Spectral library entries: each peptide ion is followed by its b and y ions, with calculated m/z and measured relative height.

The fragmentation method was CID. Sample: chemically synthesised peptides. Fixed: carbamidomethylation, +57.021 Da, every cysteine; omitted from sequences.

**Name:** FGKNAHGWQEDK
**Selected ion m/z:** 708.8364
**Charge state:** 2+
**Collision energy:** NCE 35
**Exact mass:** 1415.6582
205.097 : 3 "b2"
262.140 : 176 "y2"
328.169 : 6 "b6^2+"
333.192 : 74 "b3"
381.674 : 9 "y6^2+"
391.182 : 62 "y3"
447.235 : 141 "b4"
449.720 : 7 "b8^2+"
450.204 : 11 "y7^2+"
485.723 : 15 "y8^2+"
513.749 : 35 "b9^2+"
518.272 : 215 "b5"
519.241 : 239 "y4"
542.744 : 58 "y9^2+"
606.791 : 436 "y10^2+"
635.784 : 1000 "b11^2+"
655.331 : 748 "b6"
712.353 : 7 "b7"
762.342 : 764 "y6"
898.432 : 243 "b8"
899.401 : 659 "y7"
970.438 : 365 "y8"
1026.490 : 184 "b9"
1084.481 : 390 "y9"
1155.533 : 355 "b10"
1212.576 : 5 "y10"
1270.560 : 224 "b11"

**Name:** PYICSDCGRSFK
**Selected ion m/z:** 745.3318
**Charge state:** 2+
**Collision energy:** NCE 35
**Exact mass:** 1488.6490
261.123 : 94 "b2"
294.181 : 12 "y2"
374.207 : 63 "b3"
381.213 : 23 "y3"
435.200 : 3 "y7^2+"
534.238 : 53 "b4"
537.314 : 9 "y4"
555.229 : 30 "b9^2+"
558.732 : 36 "y9^2+"
594.336 : 31 "y5"
598.745 : 27 "b10^2+"
615.274 : 152 "y10^2+"
621.270 : 30 "b5"
672.279 : 57 "b11^2+"
696.805 : 82 "y11^2+"
736.297 : 1000 "b6"
754.366 : 566 "y6"
869.393 : 87 "y7"
896.328 : 8 "b7"
953.349 : 11 "b8"
956.425 : 94 "y8"
1109.450 : 21 "b9"
1116.456 : 141 "y9"
1196.482 : 15 "b10"
1229.540 : 70 "y10"
1343.551 : 19 "b11"
1392.604 : 2 "y11"

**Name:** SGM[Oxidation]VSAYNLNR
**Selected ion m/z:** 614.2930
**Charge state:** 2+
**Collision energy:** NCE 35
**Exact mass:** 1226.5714
175.119 : 6 "y1"
289.162 : 114 "y2"
292.096 : 234 "b3"
340.180 : 1 "y5^2+"
391.165 : 197 "b4"
402.246 : 114 "y3"
419.214 : 3 "y7^2+"
468.749 : 9 "y8^2+"
478.197 : 145 "b5"
516.289 : 319 "y4"
542.266 : 202 "y9^2+"
549.234 : 182 "b6"
570.777 : 25 "y10^2+"
679.352 : 561 "y5"
712.297 : 145 "b7"
750.389 : 418 "y6"
826.340 : 50 "b8"
837.421 : 1000 "y7"
936.490 : 325 "y8"
939.424 : 111 "b9"
1053.467 : 41 "b10"
1083.525 : 4 "y9"
1140.547 : 1 "y10"

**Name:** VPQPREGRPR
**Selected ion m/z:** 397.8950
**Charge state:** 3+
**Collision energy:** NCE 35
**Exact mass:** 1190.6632
175.119 : 22 "y1"
197.128 : 46 "b2"
243.151 : 1000 "y4^2+"
272.172 : 63 "y2"
289.674 : 9 "b5^2+"
307.672 : 25 "y5^2+"
325.187 : 14 "b3"
354.195 : 21 "b6^2+"
385.723 : 42 "y6^2+"
422.240 : 3 "b4"
428.273 : 4 "y3"
434.249 : 250 "y7^2+"
460.757 : 26 "b8^2+"
485.294 : 6 "y4"
498.278 : 337 "y8^2+"
509.283 : 15 "b9^2+"
546.805 : 903 "y9^2+"
578.341 : 6 "b5"
614.337 : 5 "y5"
707.383 : 241 "b6"
764.405 : 1 "b7"
867.491 : 1 "y7"
920.506 : 1 "b8"

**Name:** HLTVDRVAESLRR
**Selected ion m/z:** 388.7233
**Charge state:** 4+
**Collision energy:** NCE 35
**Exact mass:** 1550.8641
111.078 : 2 "y2^3+"
148.773 : 1 "y3^3+"
166.114 : 6 "y2^2+"
175.119 : 56 "y1"
176.603 : 5 "b3^2+"
226.137 : 1 "b4^2+"
241.470 : 2 "b6^3+"
244.477 : 1 "y6^3+"
251.150 : 162 "b2"
274.492 : 5 "b7^3+"
277.500 : 1 "y7^3+"
283.650 : 1 "b5^2+"
298.171 : 1 "b8^3+"
341.186 : 2 "b9^3+"
352.198 : 18 "b3"
361.701 : 23 "b6^2+"
367.876 : 8 "y9^3+"
370.196 : 16 "b10^3+"
411.235 : 8 "b7^2+"
444.304 : 7 "y3"
446.754 : 34 "b8^2+"
451.266 : 15 "b4"
472.276 : 1000 "y12^3+"
493.796 : 15 "y8^2+"
511.275 : 82 "b9^2+"
531.336 : 11 "y4"
551.310 : 7 "y9^2+"
554.791 : 22 "b10^2+"
566.293 : 40 "b5"
600.844 : 11 "y10^2+"
611.333 : 5 "b11^2+"
651.368 : 12 "y11^2+"
660.379 : 2 "y5"
689.383 : 1 "b12^2+"
707.910 : 1 "y12^2+"
722.394 : 1 "b6"
731.416 : 1 "y6"
821.463 : 1 "b7"
830.484 : 1 "y7"
892.500 : 1 "b8"
1021.543 : 1 "b9"
1101.612 : 1 "y9"
1108.575 : 1 "b10"

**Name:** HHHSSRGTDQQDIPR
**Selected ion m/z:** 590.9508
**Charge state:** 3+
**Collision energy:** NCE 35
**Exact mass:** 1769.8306
175.119 : 5 "y1"
193.132 : 1 "y3^2+"
250.112 : 1 "b4^2+"
272.172 : 13 "y2"
275.125 : 182 "b2"
293.628 : 3 "b5^2+"
371.678 : 18 "b6^2+"
378.704 : 1 "y6^2+"
385.256 : 139 "y3"
400.189 : 2 "b7^2+"
412.184 : 10 "b3"
436.217 : 2 "y7^2+"
499.216 : 76 "b4"
500.283 : 21 "y4"
508.226 : 123 "b9^2+"
515.252 : 22 "y9^2+"
572.256 : 210 "b10^2+"
628.341 : 20 "y5"
636.285 : 12 "b11^2+"
680.334 : 182 "y12^2+"
693.798 : 189 "b12^2+"
742.349 : 26 "b6"
748.864 : 1000 "y13^2+"
750.340 : 111 "b13^2+"
756.400 : 129 "y6"
799.371 : 9 "b7"
817.393 : 89 "y14^2+"
871.427 : 7 "y7"
972.474 : 1 "y8"
1015.445 : 5 "b9"
1029.496 : 5 "y9"

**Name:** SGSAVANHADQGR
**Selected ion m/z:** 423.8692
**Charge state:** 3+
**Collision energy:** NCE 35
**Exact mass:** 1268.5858
145.061 : 66 "b2"
180.603 : 1 "y3^2+"
232.093 : 61 "b3"
232.140 : 61 "y2"
238.117 : 1 "y4^2+"
273.635 : 3 "y5^2+"
303.130 : 62 "b4"
342.165 : 31 "y6^2+"
360.199 : 37 "y3"
362.672 : 14 "b8^2+"
398.191 : 10 "b9^2+"
399.186 : 126 "y7^2+"
402.198 : 122 "b5"
434.705 : 1000 "y8^2+"
455.704 : 13 "b10^2+"
473.235 : 20 "b6"
475.226 : 49 "y4"
546.263 : 35 "y5"
548.244 : 3 "b12^2+"
563.273 : 401 "y11^2+"
587.278 : 1 "b7"
591.784 : 91 "y12^2+"
683.322 : 3 "y6"
724.337 : 1 "b8"
795.374 : 1 "b9"
797.365 : 2 "y7"

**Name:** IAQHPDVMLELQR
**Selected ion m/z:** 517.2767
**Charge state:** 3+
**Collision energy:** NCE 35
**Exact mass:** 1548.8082
152.092 : 1 "y2^2+"
175.119 : 52 "y1"
185.128 : 57 "b2"
208.634 : 16 "y3^2+"
273.156 : 20 "y4^2+"
274.153 : 5 "b5^2+"
303.178 : 238 "y2"
313.187 : 14 "b3"
329.698 : 255 "y5^2+"
331.666 : 29 "b6^2+"
381.201 : 82 "b7^2+"
395.218 : 130 "y6^2+"
416.262 : 671 "y3"
444.752 : 21 "y7^2+"
446.721 : 421 "b8^2+"
450.246 : 84 "b4"
502.266 : 46 "y8^2+"
503.263 : 547 "b9^2+"
545.304 : 1000 "y4"
547.299 : 22 "b5"
550.792 : 154 "y9^2+"
567.784 : 418 "b10^2+"
619.322 : 47 "y10^2+"
624.326 : 190 "b11^2+"
658.388 : 683 "y5"
662.326 : 36 "b6"
683.351 : 362 "y11^2+"
688.356 : 111 "b12^2+"
718.869 : 401 "y12^2+"
761.394 : 300 "b7"
789.429 : 81 "y6"
888.497 : 17 "y7"
892.435 : 528 "b8"
1003.524 : 13 "y8"
1005.519 : 99 "b9"
1100.577 : 29 "y9"
1134.561 : 54 "b10"
1247.645 : 2 "b11"

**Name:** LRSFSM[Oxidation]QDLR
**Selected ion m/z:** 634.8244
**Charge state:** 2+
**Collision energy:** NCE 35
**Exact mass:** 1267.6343
270.192 : 33 "b2"
288.203 : 1000 "y2"
296.166 : 2 "b5^2+"
357.224 : 61 "b3"
369.684 : 3 "b6^2+"
383.182 : 3 "y6^2+"
403.230 : 11 "y3"
491.227 : 8 "b8^2+"
500.232 : 7 "y8^2+"
504.293 : 34 "b4"
531.289 : 10 "y4"
578.282 : 14 "y9^2+"
591.325 : 24 "b5"
678.324 : 6 "y5"
738.360 : 8 "b6"
765.356 : 14 "y6"
866.419 : 7 "b7"
912.424 : 14 "y7"
981.446 : 960 "b8"
999.456 : 46 "y8"
1094.530 : 26 "b9"

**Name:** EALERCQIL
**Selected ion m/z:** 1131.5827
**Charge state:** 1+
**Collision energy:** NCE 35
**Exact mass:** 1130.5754
373.245 : 1 "y3"
443.214 : 21 "b4"
533.275 : 13 "y4"
599.315 : 226 "b5"
689.376 : 614 "y5"
759.345 : 100 "b6"
818.419 : 49 "y6"
887.404 : 231 "b7"
931.503 : 62 "y7"
1000.488 : 697 "b8"
1002.540 : 1000 "y8"